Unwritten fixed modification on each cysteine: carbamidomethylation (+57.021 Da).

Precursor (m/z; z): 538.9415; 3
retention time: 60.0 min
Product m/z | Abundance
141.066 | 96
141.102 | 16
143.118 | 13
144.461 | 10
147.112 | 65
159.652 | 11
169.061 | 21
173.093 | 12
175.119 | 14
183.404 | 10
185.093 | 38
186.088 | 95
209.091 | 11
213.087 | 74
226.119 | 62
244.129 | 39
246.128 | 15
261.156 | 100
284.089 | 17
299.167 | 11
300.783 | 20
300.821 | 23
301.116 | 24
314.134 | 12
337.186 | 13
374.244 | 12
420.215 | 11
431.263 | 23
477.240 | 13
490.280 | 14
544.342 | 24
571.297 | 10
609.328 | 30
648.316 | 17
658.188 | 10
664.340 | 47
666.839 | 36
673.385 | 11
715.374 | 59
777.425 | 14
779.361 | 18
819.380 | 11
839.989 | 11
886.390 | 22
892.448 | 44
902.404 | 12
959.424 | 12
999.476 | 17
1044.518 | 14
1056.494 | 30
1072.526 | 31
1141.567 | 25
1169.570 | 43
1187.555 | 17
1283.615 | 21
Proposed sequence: GGAPDTTARDELGLNK (0.99)
Modified residues: none | Calculated monoisotopic mass: 1613.8009 Da | Explained intensity: 38% | Backbone bonds with an ion: 9 of 15 | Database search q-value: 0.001 | From protein: Carbamoyl-phosphate synthase [ammonia], mitochondrial (Cps1, P07756) | Protein positions: 104-119 | Measured neutral mass: 1613.803 Da | Peptide ends: one end was not made by the enzyme
Peak assignments: y1 at 147.112; y2 at 261.156; y3 at 374.244; y4 at 431.263; y5 at 544.342; y6 at 673.385; y11^2+ at 609.328; y12^2+ at 666.839; y13^2+ at 715.374; b3 at 186.088; y2-NH3 at 244.129; internal-GAP at 226.119; internal-PDT at 314.134

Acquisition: Sample from Rattus norvegicus. Sample conditions: strain: Sprague-Dawley; material: liver; treatment: none (standard diet alone); dose: 0 mg/kg body weight; medium: standard diet; time: 12 weeks. Protease for the digest: trypsin. Precursors were fragmented using HCD; instrument: Q Exactive.